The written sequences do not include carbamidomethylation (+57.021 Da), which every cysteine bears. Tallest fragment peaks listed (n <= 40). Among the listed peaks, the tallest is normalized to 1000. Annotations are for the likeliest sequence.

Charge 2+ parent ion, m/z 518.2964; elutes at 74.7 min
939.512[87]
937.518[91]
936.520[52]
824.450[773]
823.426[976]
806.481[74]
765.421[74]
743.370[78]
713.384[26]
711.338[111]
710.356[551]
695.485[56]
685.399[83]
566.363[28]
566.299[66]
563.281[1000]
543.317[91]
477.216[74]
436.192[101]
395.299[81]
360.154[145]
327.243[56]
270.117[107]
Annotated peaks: 563.28 y5 | 710.36 y6 +F | 823.43 y7 +L | 936.52 y8 +I | 685.40 b6 | 360.15 int FPD
Top candidate: VILFPDFGK [99%]
Modifications: none; Error: -1.8 ppm; Bond coverage: 5 of 8; Source protein: PKD domain-containing protein (BKM63_13140, A0A1J7CIS3); Location: 509-517; Species: Flavobacterium johnsoniae; Order taken from the database: P5-D6, F7-K9

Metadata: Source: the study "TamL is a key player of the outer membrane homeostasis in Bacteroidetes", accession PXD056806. The sample originates from Flavobacterium johnsoniae. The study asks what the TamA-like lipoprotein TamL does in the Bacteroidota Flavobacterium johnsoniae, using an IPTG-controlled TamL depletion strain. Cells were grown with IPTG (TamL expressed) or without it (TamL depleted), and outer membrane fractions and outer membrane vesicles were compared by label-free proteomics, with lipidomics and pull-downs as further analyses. Recorded for this sample: medium: CYE medium. The digestion used trypsin. Spectra from timsTOF Pro.